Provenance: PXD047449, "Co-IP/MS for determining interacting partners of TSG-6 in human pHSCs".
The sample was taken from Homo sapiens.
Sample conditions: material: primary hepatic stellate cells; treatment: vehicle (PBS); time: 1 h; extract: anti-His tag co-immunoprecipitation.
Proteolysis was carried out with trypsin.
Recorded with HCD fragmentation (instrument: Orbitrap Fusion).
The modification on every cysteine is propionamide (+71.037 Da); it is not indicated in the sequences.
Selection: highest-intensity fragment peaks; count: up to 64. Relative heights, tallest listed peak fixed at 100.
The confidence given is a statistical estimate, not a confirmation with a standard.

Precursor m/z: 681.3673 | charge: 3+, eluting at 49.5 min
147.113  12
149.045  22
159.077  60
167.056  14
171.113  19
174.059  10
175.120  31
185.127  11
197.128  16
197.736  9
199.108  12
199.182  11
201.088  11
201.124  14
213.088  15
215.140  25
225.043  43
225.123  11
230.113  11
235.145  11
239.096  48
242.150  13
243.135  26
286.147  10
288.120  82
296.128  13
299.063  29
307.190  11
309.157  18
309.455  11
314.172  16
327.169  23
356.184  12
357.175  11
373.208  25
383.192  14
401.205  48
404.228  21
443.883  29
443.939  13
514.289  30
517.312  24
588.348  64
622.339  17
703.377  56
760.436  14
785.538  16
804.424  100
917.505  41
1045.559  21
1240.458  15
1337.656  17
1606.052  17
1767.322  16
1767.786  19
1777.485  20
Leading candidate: SAELLGLDPTQLTDALTQR
How sure: confident
Alternatives: none
Formula: C87H148N24O32 | Monoisotopic mass: 2041.0691 Da | Mass error: +5.3 ppm | Share of listed intensity explained: 64% | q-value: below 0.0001 | Organism: Homo sapiens
Assignments:
147.113  12 [?]
149.045  22 [?]
159.077  60 [b2]
167.056  14 [?]
171.113  19 [internal LG]
174.059  10 [?]
175.120  31 [y1]
185.127  11 [?]
197.128  16 [internal LT-18]
197.736  9 [?]
199.108  12 [internal PT]
199.182  11 [?]
201.088  11 [internal AE]
201.124  14 [?]
213.088  15 [internal DP]
215.140  25 [internal LT]
225.043  43 [?]
225.123  11 [internal EL-18]
230.113  11 [internal TQ]
235.145  11 [?]
239.096  48 [?]
242.150  13 [internal QL]
243.135  26 [internal EL]
286.147  10 [?]
288.120  82 [b3]
296.128  13 [?]
299.063  29 [?]
307.190  11 [?]
309.157  18 [internal PTQ-18]
309.455  11 [?]
314.172  16 [internal AEL]
327.169  23 [internal PTQ]
356.184  12 [?]
357.175  11 [?]
373.208  25 [a4]
383.192  14 [b4-18]
401.205  48 [b4]
404.228  21 [y3]
443.883  29 [?]
443.939  13 [?]
514.289  30 [b5]
517.312  24 [y4]
588.348  64 [y5]
622.339  17 [y11^2]
703.377  56 [y6]
760.436  14 [?]
785.538  16 [?]
804.424  100 [y7]
917.505  41 [y8]
1045.559  21 [y9]
1240.458  15 [?]
1337.656  17 [?]
1606.052  17 [?]
1767.322  16 [?]
1767.786  19 [?]
1777.485  20 [?]